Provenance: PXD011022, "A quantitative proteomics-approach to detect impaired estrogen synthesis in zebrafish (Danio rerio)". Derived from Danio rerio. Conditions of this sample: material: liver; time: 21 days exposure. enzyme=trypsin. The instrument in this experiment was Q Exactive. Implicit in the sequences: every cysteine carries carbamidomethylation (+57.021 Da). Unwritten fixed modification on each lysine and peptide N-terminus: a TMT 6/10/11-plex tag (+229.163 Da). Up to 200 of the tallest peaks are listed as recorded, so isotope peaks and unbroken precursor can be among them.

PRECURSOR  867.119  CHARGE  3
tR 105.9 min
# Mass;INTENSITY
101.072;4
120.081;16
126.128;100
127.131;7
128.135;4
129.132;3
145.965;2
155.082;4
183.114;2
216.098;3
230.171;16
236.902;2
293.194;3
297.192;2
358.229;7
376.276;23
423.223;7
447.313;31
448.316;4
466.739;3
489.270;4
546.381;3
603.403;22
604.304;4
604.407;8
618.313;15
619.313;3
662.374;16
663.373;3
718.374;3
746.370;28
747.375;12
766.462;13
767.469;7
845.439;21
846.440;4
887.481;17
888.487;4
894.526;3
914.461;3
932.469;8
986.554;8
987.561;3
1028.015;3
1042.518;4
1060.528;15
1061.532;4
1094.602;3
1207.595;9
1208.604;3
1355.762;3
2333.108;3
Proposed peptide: QMEQVSQFLNAAEQYGVAK
ID confidence: very high
Mods: only the fixed ones
Calculated mass: 2598.3518 Da
Share of listed intensity explained: 83%
Source protein: Transgelin (tagln, A0A8M9QHD6)
Organism: Danio rerio
Assignments: 101.072 (imm Q) | 120.081 (imm F) | 126.128 (tag reporter) | 127.131 (tag reporter) | 128.135 (tag reporter) | 129.132 (tag reporter) | 216.098 (int(SQ)) | 230.171 (intact tag) | 358.229 (b_1+) | 376.276 (y_1+) | 447.313 (y_2+) | 448.316 (y_2+ iso1) | 489.270 (b_2+) | 546.381 (y_3+) | 603.403 (y_4+) | 604.407 (y_4+ iso1) | 618.313 (b_3+) | 619.313 (b_3+ iso1) | 718.374 (a_4+) | 746.370 (b_4+) | 747.375 (b_4+ iso1) | 766.462 (y_5+) | 767.469 (y_5+ iso1) | 845.439 (b_5+) | 846.440 (b_5+ iso1) | 894.526 (y_6+) | 914.461 (b_6-H2O+) | 932.469 (b_6+) | 1042.518 (b_7-H2O+) | 1060.528 (b_7+) | 1061.532 (b_7+ iso1) | 1094.602 (y_8+) | 1207.595 (b_8+) | 1208.604 (b_8+ iso1)